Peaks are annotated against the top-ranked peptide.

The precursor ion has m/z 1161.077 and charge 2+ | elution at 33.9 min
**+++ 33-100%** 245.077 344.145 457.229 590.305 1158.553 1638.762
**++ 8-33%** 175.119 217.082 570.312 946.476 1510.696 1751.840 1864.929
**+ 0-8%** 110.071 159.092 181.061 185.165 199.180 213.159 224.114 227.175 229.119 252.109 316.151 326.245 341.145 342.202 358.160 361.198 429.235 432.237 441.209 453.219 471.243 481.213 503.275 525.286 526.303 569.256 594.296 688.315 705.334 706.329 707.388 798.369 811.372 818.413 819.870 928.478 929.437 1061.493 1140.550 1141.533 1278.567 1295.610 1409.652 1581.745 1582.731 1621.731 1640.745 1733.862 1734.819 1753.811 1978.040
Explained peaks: {"110.071": "H immonium", "159.092": "W immonium", "175.119": "y_1", "185.165": "int(VI-28)", "199.180": "int(IL-28)", "213.159": "int(VI)", "217.082": "a_2", "224.114": "int(NH-28)", "227.175": "int(IL)", "229.119": "int(EV)", "245.077": "b_2", "252.109": "int(NH)", "316.151": "a_3", "326.245": "int(VIL)", "341.145": "int(PDQ)", "342.202": "int(EVI)", "344.145": "b_3", "361.198": "y_2", "429.235": "a_4", "432.237": "y_3", "457.229": "b_4", "503.275": "y_4", "569.256": "int(PDQLD)", "570.312": "b_5", "590.305": "y_5", "705.334": "y_6", "811.372": "y_15-17^2+", "818.413": "y_7", "929.437": "y_8-17", "946.476": "y_8", "1061.493": "y_9", "1140.550": "y_10-18", "1141.533": "y_10-17", "1158.553": "y_10", "1295.610": "y_11", "1409.652": "y_12", "1510.696": "y_13", "1581.745": "y_14", "1621.731": "y_15-17", "1638.762": "y_15", "1734.819": "y_16-17", "1751.840": "y_16", "1864.929": "y_17"}
Proposed sequence: DEVILIGATNHPDQLDSAAWR
Confidence: 99%
Formula: C101H157N29O34; Theoretical neutral mass: 2320.1448 Da; Explained intensity: 90%; Bond coverage: 19 of 20; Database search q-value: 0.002; Neutral mass: 2320.139 Da

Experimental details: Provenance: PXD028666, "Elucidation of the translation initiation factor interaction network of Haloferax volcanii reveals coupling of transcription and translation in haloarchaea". Organism: Haloferax volcanii. The sample: material: cytoplasmic extract, nickel affinity eluate; extract: His6-tag co-affinity isolation, tryptic digest. The digestion used trypsin. Recorded with HCD fragmentation (instrument: LTQ Orbitrap Velos).